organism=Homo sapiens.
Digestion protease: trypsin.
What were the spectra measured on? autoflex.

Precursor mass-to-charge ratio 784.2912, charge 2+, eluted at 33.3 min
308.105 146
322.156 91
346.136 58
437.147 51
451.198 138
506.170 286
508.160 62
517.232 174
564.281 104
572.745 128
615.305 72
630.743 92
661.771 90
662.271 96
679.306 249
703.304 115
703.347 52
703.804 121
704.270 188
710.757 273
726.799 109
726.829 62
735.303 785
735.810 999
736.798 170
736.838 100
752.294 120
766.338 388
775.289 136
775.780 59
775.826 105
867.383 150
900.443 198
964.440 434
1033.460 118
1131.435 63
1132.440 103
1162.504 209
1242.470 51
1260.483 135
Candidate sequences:
- FC(+57.02)ES(+79.97)PTSDLEM(+15.99)R (prob. 0.99)
Chemical formula: C60H95N16O27PS2; Monoisotopic mass: 1566.5732 Da; Error: -3.4 ppm; Explained intensity: 83%; Bonds covered: 10 of 11; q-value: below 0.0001; Protein's organism: Homo sapiens; Precursor neutral mass: 1566.568 Da
Ion assignments: 308.105 = b(2) | 322.156 = y(2) | 437.147 = b(3) | 451.198 = y(3) | 506.170 = b(4)-H3PO4 | 517.232 = y(9)-H3PO4^2 | 564.281 = y(4) | 615.305 = y(5)-CH4SO | 630.743 = y(10)^2 | 661.771 = y(11)-H3PO4^2 | 662.271 = y(11)-H3PO4^2 iso1 | 679.306 = y(5) | 704.270 = b(6)-H3PO4 | 710.757 = y(11)^2 | 735.303 = parent-H3PO4^2 | 735.810 = parent-H3PO4^2 iso1 | 752.294 = parent-CH4SO^2 | 766.338 = y(6) | 775.289 = parent-H2O^2 | 775.780 = parent-NH3^2 | 867.383 = y(7) | 900.443 = y(8)-CH4SO | 964.440 = y(8) | 1033.460 = y(9)-H3PO4 | 1131.435 = y(9) | 1162.504 = y(10)-H3PO4 | 1242.470 = y(10)-H2O | 1260.483 = y(10)